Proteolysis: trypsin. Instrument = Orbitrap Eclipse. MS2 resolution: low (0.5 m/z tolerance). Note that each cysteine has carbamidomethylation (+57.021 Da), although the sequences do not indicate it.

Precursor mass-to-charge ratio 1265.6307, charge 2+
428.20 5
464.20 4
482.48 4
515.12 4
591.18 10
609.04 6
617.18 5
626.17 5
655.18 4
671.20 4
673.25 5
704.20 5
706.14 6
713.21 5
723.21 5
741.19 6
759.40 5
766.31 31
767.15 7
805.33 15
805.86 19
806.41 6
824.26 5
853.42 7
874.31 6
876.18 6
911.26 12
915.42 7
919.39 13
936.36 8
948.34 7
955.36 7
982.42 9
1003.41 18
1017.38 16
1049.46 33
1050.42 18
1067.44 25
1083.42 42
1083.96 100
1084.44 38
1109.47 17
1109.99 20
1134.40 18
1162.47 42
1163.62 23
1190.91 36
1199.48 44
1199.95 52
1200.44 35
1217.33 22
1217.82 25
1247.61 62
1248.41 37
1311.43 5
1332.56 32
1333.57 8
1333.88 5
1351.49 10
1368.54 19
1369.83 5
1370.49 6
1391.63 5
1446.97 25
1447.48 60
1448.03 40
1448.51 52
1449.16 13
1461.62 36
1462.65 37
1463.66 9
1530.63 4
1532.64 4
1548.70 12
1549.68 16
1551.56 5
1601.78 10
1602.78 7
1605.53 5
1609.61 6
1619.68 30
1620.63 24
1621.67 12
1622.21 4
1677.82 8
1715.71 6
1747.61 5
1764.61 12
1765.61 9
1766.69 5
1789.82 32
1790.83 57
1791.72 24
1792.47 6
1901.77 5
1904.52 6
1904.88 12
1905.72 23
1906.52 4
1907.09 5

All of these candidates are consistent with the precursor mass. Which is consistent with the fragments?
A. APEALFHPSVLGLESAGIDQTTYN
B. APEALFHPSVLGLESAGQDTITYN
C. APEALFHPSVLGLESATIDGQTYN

Candidate A. Totals of matched b and y ions: 21 for A, 16 for B and 17 for C.

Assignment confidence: 0.99
Peak identities: b23(2+) at 1199.95; b11 at 1162.47; b14 M+1 at 1462.65; b14 at 1461.62; b10 at 1049.46; b13 at 1332.56; b18 at 1789.82; b7 at 766.31; b16 at 1619.68; b21(2+) at 1067.44; b16 M+1 at 1620.63; b11 M+1 at 1163.62; y13 at 1368.54; a11 at 1134.40; b10 M+1 at 1050.42; y17 at 1764.61; b15 at 1548.70; b19 at 1904.88; y8 at 911.26; y13-17 at 1351.49; b16-18 at 1601.78; y9 at 982.42; y17 M+1 at 1765.61; b13 M+1 at 1333.57; b7 M+1 at 767.15; b16-18 M+1 at 1602.78; y6 at 741.19; y5-17 at 609.04; y6-18 at 723.21; y17-17 at 1747.61; y12 at 1311.43; y5 at 626.17; y18 at 1901.77; b15-18 at 1530.63; b5-18 at 464.20